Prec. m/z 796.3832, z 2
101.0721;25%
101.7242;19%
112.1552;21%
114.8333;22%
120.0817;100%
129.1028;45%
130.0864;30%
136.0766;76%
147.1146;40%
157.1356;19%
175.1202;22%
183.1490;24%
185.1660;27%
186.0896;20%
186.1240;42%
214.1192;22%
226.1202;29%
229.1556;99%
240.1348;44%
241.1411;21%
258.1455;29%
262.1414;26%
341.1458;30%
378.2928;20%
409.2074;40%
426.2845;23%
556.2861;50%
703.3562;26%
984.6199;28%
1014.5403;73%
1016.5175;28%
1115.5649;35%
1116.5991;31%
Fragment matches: y1 = 147.1146 | y2 = 262.1414 | y3 = 409.2074 | y4 = 556.2861 | y5 = 703.3562 | y8 = 1014.5403 | y9 = 1115.5649 | b2 = 186.0896 | y1-H2O = 129.1028 | y1-NH3 = 130.0864 | Imm-F = 120.0817
Interpretation: ANGSM[+15.9949]TPTLFFFDK - almost certain
Modifications: oxidation on M5; Molecular formula: C73H106N16O22S; Calculated monoisotopic mass: 1590.7388 Da; Precursor mass error: +8.2 ppm; Intensity explained: 41%; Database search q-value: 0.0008; Organism: Saccharomyces cerevisiae

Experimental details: The sample under study is from Saccharomyces cerevisiae. Experimental condition: material: mitochondria; genotype: fmp40 deletion; method: Orbitrap Exploris 480, DDA positive mode. The digestion used trypsin. Precursors were fragmented using HCD.